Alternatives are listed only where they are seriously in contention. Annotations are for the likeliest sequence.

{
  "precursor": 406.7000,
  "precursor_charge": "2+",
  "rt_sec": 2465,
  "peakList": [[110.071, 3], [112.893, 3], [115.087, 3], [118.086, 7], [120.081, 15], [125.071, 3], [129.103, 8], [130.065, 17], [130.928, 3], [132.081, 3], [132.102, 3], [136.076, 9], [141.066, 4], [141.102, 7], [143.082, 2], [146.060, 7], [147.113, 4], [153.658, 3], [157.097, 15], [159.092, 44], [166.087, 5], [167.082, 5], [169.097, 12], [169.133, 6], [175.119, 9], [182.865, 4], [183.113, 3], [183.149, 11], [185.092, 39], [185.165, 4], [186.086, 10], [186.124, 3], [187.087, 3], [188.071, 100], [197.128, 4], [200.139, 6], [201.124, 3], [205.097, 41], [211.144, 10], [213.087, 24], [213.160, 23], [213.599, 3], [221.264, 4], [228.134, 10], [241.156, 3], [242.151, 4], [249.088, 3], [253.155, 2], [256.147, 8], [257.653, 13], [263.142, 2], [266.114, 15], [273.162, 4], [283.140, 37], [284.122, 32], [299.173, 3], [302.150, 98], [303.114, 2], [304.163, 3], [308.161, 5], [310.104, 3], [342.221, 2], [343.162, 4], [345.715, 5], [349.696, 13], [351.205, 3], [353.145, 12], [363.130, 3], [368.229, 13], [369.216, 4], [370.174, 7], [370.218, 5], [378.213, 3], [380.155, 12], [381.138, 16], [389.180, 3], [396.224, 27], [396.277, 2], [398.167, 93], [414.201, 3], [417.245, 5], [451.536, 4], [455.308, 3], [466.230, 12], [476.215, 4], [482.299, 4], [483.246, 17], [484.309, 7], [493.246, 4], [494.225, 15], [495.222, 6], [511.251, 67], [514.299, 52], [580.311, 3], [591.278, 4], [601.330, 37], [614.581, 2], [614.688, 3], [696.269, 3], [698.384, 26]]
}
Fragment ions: 205.097 y1; 302.150 y2; 213.087 b2; 284.122 b3; 398.167 b4; 511.251 b5; 187.087 y1-H2O; 266.114 b3-H2O; 380.155 b4-H2O; 381.138 b4-NH3; 493.246 b5-H2O; 494.225 b5-NH3; 591.278 b6-NH3; 185.092 a2; 370.174 a4; 141.102 internal-PA-CO; 169.097 internal-PA; 183.149 internal-LP-CO; 186.086 internal-AN; 200.139 internal-NL-CO; 211.144 internal-LP; 228.134 internal-NL; 283.140 internal-PAN; 299.173 internal-ANL; 396.224 internal-PANL; 159.092 imm(W)
Possible peptides:
1. DPANLPW (0.95)
Molecular formula: C38H53N9O11; Theoretical neutral mass: 811.3865 Da; Matched intensity: 52%; Cleavage: one end was not made by the enzyme

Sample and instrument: The sample analysed here came from Saccharomyces cerevisiae. Experimental condition: material: affinity-purified protein complexes from cell lysate; medium: YPD rich medium; time: grown to OD600 1.0; extract: anti-FLAG or IgG bead affinity purification, on-bead trypsin digest. The digestion used trypsin. Which instrument and fragmentation? Q Exactive HF and HCD.